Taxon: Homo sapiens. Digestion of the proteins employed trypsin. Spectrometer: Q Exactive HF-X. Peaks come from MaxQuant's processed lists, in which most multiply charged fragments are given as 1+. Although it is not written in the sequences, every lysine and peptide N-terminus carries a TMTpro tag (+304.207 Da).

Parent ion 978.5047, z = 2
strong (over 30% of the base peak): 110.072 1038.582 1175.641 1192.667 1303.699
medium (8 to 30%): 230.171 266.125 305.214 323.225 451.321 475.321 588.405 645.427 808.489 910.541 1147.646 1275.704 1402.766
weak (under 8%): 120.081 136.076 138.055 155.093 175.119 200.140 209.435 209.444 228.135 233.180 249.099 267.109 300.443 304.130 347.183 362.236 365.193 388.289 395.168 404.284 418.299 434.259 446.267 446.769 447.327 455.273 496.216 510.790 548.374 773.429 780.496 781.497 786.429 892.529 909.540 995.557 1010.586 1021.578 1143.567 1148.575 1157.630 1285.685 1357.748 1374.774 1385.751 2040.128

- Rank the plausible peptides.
  GILGYTEHQVVSSDF
How sure: firm, 99%

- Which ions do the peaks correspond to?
  110.072 is immonium H, 120.081 is immonium F, 136.076 is immonium Y, 200.140 is int(QV-CO), 228.135 is int(QV), 249.099 is int(EH-H2O), 266.125 is int(HQ), 267.109 is int(EH), 305.214 is whole tag, 362.236 is b1, 365.193 is int(HQV), 395.168 is int(EHQ), 447.327 is a2, 475.321 is b2, 496.216 is int(TEHQ), 588.405 is b3, 645.427 is b4, 780.496 is a5, 786.429 is b12-NH3(2+), 808.489 is b5, 909.540 is b6, 1010.586 is a7, 1038.582 is b7, 1147.646 is a8, 1157.630 is b8-H2O, 1175.641 is b8, 1275.704 is a9, 1285.685 is b9-H2O, 1303.699 is b9, 1374.774 is a10, 1385.751 is b10-NH3, 1402.766 is b10

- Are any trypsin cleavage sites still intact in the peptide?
  Zero.

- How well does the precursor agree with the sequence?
  By calculation the m/z is 978.5053, which means an error of -0.6 ppm.